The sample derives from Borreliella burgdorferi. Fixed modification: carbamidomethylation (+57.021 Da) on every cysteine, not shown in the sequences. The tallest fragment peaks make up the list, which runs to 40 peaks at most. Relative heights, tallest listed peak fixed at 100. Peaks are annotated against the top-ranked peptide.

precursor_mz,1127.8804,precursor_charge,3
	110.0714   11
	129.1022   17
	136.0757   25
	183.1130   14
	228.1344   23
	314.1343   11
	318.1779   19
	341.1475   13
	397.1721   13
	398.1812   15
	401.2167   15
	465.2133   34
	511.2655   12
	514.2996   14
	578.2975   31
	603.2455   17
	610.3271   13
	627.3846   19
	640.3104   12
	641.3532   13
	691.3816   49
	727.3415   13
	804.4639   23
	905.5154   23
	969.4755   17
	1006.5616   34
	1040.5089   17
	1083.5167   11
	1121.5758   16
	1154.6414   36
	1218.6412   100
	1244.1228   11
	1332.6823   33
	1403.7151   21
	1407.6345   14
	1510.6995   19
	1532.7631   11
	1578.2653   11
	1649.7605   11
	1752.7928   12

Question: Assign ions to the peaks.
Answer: 318.1779: y3, 465.2133: y4, 578.2975: y5, 691.3816: y6, 804.4639: y7, 905.5154: y8, 1006.5616: y9, 1218.6412: y11, 1332.6823: y12, 1403.7151: y13, 1532.7631: y14, 228.1344: b2, 1407.6345: b12, 1649.7605: b14, 129.1022: y1-H2O, 401.2167: y4-CH4SO, 514.2996: y5-CH4SO, 627.3846: y6-CH4SO, 1154.6414: y11-CH4SO, 603.2455: b6-NH3, 314.1343: int(PDT), 398.1812: int(PYH), 511.2655: int(PYHI), 640.3104: int(PYHIE), 641.3532: int(PDTTIL), 727.3415: int(PYHIES), 110.0714: immonium H, 136.0757: immonium Y

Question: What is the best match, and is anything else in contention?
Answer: LNGDGYYLNPYHIESIEANPDTTILLM[Oxidation]NGK
Conf.: 0.99
Close rivals: -

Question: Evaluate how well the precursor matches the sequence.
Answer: The calculated value is m/z 1127.8818, and the resulting error is -1.2 ppm.

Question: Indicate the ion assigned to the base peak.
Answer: That's y11 at m/z 1218.6412, in other words the last 11 residues (PDTTILLMNGK), charge 1+.

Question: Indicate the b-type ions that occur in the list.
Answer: b2, b12 and b14.